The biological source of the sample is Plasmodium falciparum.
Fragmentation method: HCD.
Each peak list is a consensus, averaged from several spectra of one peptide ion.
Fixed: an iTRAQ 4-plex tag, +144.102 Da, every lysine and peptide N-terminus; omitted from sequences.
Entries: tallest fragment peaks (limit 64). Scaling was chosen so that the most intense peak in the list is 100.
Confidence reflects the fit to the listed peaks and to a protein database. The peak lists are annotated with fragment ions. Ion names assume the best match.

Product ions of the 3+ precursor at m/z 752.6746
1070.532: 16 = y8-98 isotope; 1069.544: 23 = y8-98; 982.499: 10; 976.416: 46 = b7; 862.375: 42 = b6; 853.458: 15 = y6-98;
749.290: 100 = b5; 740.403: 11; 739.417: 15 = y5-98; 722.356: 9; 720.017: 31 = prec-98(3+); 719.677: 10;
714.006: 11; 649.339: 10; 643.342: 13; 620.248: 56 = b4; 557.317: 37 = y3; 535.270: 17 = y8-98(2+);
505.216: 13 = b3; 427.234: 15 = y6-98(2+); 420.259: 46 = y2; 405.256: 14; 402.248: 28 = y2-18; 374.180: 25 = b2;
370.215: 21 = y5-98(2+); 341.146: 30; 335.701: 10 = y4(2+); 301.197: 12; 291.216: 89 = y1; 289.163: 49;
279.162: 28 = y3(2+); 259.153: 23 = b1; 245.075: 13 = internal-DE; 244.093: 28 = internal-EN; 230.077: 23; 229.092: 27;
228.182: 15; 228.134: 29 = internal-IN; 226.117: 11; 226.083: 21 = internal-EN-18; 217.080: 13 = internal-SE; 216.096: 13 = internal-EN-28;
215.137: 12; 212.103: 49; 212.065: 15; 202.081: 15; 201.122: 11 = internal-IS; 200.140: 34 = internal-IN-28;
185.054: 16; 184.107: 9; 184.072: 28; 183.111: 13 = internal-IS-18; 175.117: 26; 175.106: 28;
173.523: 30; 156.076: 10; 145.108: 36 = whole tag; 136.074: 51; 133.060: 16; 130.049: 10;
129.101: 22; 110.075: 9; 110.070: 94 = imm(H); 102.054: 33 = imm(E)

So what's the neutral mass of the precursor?
It comes to 2255.002 Da, via (m/z − 1.00728) × 3.

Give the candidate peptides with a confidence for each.
1. NDMDEINISENS[Phospho]LHEK, probability 0.99

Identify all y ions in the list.
y1, y2, y3 and y4.

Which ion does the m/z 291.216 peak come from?
Ion y1 is the peak at m/z 291.216: the last residue (K), charge 1+.

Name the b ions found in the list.
b1, b2, b3, b4, b5, b6 and b7.